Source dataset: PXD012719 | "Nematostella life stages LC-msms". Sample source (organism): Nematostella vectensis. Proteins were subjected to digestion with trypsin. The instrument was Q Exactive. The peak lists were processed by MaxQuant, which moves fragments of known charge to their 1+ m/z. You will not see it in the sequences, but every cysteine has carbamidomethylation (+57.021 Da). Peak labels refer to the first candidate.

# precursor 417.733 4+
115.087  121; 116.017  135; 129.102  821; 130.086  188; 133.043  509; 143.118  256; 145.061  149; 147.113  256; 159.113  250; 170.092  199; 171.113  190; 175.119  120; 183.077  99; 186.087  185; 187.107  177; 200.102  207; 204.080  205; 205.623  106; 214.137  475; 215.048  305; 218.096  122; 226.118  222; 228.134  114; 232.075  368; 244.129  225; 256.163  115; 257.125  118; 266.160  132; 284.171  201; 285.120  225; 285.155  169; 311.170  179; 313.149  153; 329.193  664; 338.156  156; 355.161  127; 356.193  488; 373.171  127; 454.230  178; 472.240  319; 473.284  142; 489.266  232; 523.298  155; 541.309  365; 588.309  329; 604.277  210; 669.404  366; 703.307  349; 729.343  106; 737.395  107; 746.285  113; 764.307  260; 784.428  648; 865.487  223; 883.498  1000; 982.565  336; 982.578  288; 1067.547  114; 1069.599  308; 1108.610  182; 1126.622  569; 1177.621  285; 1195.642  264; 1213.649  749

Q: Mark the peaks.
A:
| m/z | ion |
|---|---|
| 129.10 | y1-H2O+ |
| 130.09 | y1-NH3+ |
| 143.12 | a2+ |
| 147.11 | y1+ |
| 171.11 | b2+ |
| 226.12 | int. GVS-H2O |
| 244.13 | int. GVS |
| 257.13 | int. AQG |
| 266.16 | y2-H2O+ |
| 284.17 | y2+ |
| 285.16 | int. QGV |
| 356.19 | b4+ |
| 523.30 | y5-H2O+ |
| 541.31 | y5+ |
| 669.40 | y6+ |
| 784.43 | y7+ |
| 865.49 | y8-H2O+ |
| 883.50 | y8+ |
| 982.57 | y9+ |
| 1069.60 | y10+ |
| 1108.61 | y11-H2O+ |
| 1126.62 | y11+ |
| 1195.64 | y12-H2O+ |
| 1213.65 | y12+ |

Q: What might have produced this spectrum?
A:
1) VAQGVSGSVVDKGSIHK | high